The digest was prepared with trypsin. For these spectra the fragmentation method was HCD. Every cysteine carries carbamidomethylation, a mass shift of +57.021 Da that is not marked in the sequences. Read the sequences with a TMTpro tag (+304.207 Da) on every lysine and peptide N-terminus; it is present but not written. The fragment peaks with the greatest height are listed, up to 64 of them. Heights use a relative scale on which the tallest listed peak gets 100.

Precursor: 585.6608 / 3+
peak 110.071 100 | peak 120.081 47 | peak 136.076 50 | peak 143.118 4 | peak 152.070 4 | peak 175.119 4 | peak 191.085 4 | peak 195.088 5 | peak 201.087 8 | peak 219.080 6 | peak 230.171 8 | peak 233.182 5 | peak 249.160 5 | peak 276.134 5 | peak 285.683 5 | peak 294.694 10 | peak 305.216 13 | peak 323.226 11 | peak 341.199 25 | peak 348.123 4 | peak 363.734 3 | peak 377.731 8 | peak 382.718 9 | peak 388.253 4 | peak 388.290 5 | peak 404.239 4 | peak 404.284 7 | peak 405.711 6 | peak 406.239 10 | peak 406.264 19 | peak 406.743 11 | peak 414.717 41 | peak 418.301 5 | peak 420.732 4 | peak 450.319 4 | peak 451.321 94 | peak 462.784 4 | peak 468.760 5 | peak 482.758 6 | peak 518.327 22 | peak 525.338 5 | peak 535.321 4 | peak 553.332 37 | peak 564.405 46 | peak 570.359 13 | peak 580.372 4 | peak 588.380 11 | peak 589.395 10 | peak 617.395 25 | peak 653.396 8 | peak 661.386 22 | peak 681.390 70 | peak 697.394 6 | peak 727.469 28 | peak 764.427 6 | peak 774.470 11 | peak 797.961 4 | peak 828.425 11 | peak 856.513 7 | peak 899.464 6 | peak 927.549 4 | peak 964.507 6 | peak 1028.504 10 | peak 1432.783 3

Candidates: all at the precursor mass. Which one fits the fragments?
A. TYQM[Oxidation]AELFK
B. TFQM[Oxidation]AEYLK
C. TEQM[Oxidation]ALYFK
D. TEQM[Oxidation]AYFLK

Choose B, TFQM[Oxidation]AEYLK.

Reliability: 99%
Fragment matches:
- 120.081: immonium F
- 136.076: immonium Y
- 191.085: internal M[Oxidation]A-CO
- 201.087: internal AE
- 219.080: internal M[Oxidation]A
- 276.134: internal FQ
- 305.216: cleaved tag
- 348.123: internal M[Oxidation]AE
- 406.264: b1
- 451.321: y1
- 525.338: a2
- 535.321: b2-H2O
- 553.332: b2
- 564.405: y2
- 653.396: a3
- 681.390: b3
- 727.469: y3
- 764.427: b4-CH4SO
- 828.425: b4
- 856.513: y4
- 899.464: b5
- 927.549: y5
- 964.507: b6-CH4SO
- 1028.504: b6